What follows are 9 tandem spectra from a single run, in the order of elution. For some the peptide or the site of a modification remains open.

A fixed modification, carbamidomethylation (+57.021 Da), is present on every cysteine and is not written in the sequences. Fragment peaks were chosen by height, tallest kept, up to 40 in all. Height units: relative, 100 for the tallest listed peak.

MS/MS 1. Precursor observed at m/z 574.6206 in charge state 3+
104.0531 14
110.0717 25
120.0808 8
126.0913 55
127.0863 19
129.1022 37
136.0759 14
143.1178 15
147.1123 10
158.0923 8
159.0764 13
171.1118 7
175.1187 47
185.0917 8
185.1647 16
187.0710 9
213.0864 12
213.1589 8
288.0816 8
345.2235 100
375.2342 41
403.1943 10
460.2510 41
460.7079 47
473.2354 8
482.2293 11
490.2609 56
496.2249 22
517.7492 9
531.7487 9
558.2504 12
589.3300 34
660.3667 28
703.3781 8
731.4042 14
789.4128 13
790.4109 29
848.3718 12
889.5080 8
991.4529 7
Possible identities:
  PDLK[Acetyl]HGDDAAAVN[Deamidated]SLR | tentative
Observed mass: 1720.840 Da
Annotation: y4 = 490.2609; immonium K(ac)-NH3 = 126.0913; y1 = 175.1187; b8++ = 460.7079; y3 = 375.2342; y5 = 589.3300; y6 = 660.3667; immonium H = 110.0717; b9++ = 496.2249; immonium K(ac) = 143.1178; y7 = 731.4042; int. DA-CO = 159.0764; b2 = 213.0864; b7++ = 403.1943; b10++ = 531.7487; int. DA = 187.0710; int. GDD = 288.0816; a2 = 185.0917; y4-NH3 = 473.2354; y1-NH3 = 158.0923; int. AV = 171.1118; b9 = 991.4529

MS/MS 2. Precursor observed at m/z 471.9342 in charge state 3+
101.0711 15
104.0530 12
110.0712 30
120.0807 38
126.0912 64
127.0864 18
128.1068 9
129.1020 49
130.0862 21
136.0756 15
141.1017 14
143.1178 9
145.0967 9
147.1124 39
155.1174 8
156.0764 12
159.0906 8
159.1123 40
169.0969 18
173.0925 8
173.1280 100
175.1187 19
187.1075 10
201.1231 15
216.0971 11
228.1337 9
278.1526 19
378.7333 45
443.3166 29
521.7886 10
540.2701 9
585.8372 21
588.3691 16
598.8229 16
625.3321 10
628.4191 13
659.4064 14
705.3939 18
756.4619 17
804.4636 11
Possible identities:
  TVK[Acetyl]THVSNILMK isolated at M+1 | good
Modifications: acetylation on K3
Chemical formula: C62H109N17O18S
Bonds covered: 6 of 11
Protein match: Two component response regulator (SCO1801, Q9X9Z1)
Observed mass: 1412.781 Da (M+1 peak)
Residues the ladder does not order: T1-V2, T4-H5, S7-L10
Annotation: a2 = 173.1280; immonium K(ac)-NH3 = 126.0912; y1-H2O = 129.1020; y1 = 147.1124; immonium H = 110.0712; y1-NH3 = 130.0862; y2 = 278.1526; y6 = 705.3939; b2 = 201.1231; immonium M = 104.0530; y7 = 804.4636; y9++ = 521.7886; b11-NH3++ = 625.3321; immonium K(ac) = 143.1178

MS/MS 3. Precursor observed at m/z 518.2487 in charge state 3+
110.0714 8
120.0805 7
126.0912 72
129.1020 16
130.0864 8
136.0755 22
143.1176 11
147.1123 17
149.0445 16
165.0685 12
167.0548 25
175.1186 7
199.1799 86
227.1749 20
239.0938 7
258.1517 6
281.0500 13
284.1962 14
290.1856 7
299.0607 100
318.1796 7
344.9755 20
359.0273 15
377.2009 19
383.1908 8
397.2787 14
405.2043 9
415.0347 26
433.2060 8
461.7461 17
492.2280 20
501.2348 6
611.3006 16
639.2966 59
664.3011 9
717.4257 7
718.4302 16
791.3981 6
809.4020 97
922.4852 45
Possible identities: unassigned
Observed mass: 1551.724 Da

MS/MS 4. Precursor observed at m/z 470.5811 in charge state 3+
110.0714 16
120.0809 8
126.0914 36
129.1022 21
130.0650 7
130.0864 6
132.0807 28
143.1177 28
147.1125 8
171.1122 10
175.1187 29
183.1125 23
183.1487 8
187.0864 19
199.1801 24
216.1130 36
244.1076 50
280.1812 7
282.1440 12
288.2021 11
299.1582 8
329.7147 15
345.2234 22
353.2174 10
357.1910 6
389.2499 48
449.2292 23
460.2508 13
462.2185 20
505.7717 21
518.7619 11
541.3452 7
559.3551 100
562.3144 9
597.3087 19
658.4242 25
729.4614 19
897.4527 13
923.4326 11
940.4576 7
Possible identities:
  GWLIGDK[Carbamyl]HDGIR | tentative
  [Carbamyl]-GWLIGDKHDGIR | speculative
Observed mass: 1408.721 Da
Annotation for the leading candidate: b2 = 244.1076; a2 = 216.1130; y1 = 175.1187; y3 = 345.2234; y8-NH3++ = 462.2185; y5 = 597.3087; immonium H = 110.0714; y4 = 460.2508; y9-NH3++ = 518.7619; y8-NH3 = 923.4326; y2 = 288.2021; y5++ = 299.1582; y8 = 940.4576; b3 = 357.1910

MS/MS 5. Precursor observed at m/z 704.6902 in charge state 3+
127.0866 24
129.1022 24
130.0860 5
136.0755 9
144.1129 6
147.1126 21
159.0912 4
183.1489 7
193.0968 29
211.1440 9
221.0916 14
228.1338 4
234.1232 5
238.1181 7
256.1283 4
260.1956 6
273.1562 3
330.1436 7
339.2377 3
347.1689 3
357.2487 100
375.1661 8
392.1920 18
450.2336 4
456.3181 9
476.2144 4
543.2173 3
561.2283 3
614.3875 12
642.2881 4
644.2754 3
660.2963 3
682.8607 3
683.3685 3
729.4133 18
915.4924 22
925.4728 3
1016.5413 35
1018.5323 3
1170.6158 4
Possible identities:
  NFCIIAHIDHGK[Acetyl]STLADR isolated at M+2 | speculative
  VDVEAPEGVVVETVGRDDAR | speculative
Observed mass: 2111.049 Da (M+2 peak)
Annotation for the leading candidate: a2 = 234.1232

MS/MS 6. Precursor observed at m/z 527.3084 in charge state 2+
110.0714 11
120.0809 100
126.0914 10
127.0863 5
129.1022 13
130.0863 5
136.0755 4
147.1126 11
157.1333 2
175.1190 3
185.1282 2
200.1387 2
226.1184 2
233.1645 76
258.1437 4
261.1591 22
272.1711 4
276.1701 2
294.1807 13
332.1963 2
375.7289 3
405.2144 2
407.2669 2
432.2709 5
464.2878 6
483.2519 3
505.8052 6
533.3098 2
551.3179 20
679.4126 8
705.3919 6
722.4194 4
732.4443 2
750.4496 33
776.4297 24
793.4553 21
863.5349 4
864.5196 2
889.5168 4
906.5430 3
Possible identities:
  FLAK[Carbamyl]SGLFK | good
Modifications: carbamylation on K4
Chemical formula: C51H80N12O12
Precursor mass error: +0.4 ppm
Bonds covered: 8 of 8
Protein match: Acyltransferase (SCO5558, Q9ZBS1)
Observed mass: 1052.602 Da
Residues the ladder does not order: none
Annotation: immonium F = 120.0809; a2 = 233.1645; y7-NH3 = 776.4297; b2 = 261.1591; y7 = 793.4553; y5 = 551.3179; y1-H2O = 129.1022; y2 = 294.1807; y1 = 147.1126; y6-NH3 = 705.3919; y4 = 464.2878; y1-NH3 = 130.0863; int. SGL = 258.1437; y8-NH3 = 889.5168; y6 = 722.4194; y8 = 906.5430; int. LA = 185.1282; b3 = 332.1963; int. LA-CO = 157.1333; y3 = 407.2669; y2-H2O = 276.1701; int. SGLF = 405.2144; y5-H2O = 533.3098

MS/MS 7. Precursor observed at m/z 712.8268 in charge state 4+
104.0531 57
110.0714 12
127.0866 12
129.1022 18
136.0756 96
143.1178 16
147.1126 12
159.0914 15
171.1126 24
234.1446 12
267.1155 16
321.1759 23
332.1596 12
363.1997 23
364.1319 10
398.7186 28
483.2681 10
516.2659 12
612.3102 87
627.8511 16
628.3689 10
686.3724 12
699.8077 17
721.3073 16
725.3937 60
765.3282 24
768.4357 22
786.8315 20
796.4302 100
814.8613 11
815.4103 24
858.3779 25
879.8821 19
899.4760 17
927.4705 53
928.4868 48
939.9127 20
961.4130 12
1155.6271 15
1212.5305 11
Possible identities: no confident match
Observed mass: 2847.278 Da

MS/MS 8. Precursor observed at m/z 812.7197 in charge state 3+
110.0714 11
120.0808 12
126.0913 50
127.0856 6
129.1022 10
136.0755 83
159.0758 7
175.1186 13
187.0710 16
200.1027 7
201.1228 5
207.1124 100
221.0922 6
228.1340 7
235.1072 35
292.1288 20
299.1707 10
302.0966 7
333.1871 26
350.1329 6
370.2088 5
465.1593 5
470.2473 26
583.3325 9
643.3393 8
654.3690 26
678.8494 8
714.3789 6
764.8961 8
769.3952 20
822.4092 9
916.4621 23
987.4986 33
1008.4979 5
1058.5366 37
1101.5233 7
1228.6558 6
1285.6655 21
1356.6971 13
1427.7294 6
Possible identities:
  AYGEN[Deamidated]GSLDTAAGK[Acetyl]AAFDALHGTR | good
Modifications: deamidation on N5 and acetylation on K14
Chemical formula: C104H158N30O38
Precursor mass error: +0.8 ppm
Bonds covered: 18 of 23
Protein match: Dehydrogenase (SCO3835, Q9XA29)
Observed mass: 2435.137 Da
Residues the ladder does not order: A1-Y2, N5-L8, G22-T23
Annotation: a2 = 207.1124; immonium Y = 136.0755; immonium K(ac)-NH3 = 126.0913; y10 = 1058.5366; b2 = 235.1072; y9 = 987.4986; y6 = 654.3690; y3 = 333.1871; y4 = 470.2473; y8 = 916.4621; y12 = 1285.6655; b3 = 292.1288; y7 = 769.3952; int. GE = 187.0710; y1 = 175.1186; y13 = 1356.6971; immonium F = 120.0808; immonium H = 110.0714; int. AGK[Acetyl] = 299.1707; y5 = 583.3325; y16++ = 822.4092; y12++ = 643.3393; y15++ = 764.8961; y13++ = 678.8494; int. GT = 159.0758; int. GEN[Deamidated] = 302.0966; int. AAG = 200.1027; int. GK[Acetyl] = 228.1340; y22++ = 1101.5233; y11 = 1228.6558; int. YG = 221.0922; int. YGE = 350.1329; y14 = 1427.7294; y14++ = 714.3789; y20++ = 1008.4979; int. SL = 201.1228; int. AAGK[Acetyl] = 370.2088; int. YGEN[Deamidated] = 465.1593

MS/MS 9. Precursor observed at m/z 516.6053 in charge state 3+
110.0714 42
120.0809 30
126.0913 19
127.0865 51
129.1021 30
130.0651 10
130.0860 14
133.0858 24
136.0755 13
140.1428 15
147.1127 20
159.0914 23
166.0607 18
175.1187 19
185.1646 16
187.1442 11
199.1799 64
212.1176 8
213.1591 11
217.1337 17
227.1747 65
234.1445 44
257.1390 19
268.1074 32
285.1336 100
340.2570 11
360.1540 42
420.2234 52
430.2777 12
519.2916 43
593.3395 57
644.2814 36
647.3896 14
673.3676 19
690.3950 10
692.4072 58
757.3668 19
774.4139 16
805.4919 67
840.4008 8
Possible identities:
  FHPFDLTK[Acetyl]VWSK isolated at M+1 | good
Modifications: acetylation on K8
Chemical formula: C76H107N17O18
Bonds covered: 7 of 11
Protein match: Catalase (katA, Q9RJK9)
Observed mass: 1546.794 Da (M+1 peak)
Residues the ladder does not order: F1-H2, P3-D5, T7-K8
Annotation: b2 = 285.1336; y3 = 420.2234; y2 = 234.1445; y4 = 519.2916; immonium H = 110.0714; int. PFD = 360.1540; b5 = 644.2814; y1-H2O = 129.1021; immonium F = 120.0809; immonium W = 159.0914; y1 = 147.1127; b6 = 757.3668; immonium K(ac)-NH3 = 126.0913; a2 = 257.1390; y1-NH3 = 130.0860; b7-H2O = 840.4008

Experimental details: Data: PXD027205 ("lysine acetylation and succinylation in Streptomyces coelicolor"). The analysed material came from Streptomyces coelicolor. The study maps lysine acetylation and succinylation in Streptomyces coelicolor and tests how deleting the sirtuin-type deacylases CobB1 and CobB2 changes them. Wild type was profiled for the acetylome, and wild type, ∆SccobB1 and ∆SccobB2 were quantified in three biological replicates after antibody enrichment of acetylated or succinylated peptides. The sample: strain: M145; material: mycelium cells; medium: TSB with 50 mM glucose; time: log phase, 2 days. Cleavage enzyme: trypsin. Fragment spectra were generated by HCD and measured on Q Exactive HF-X.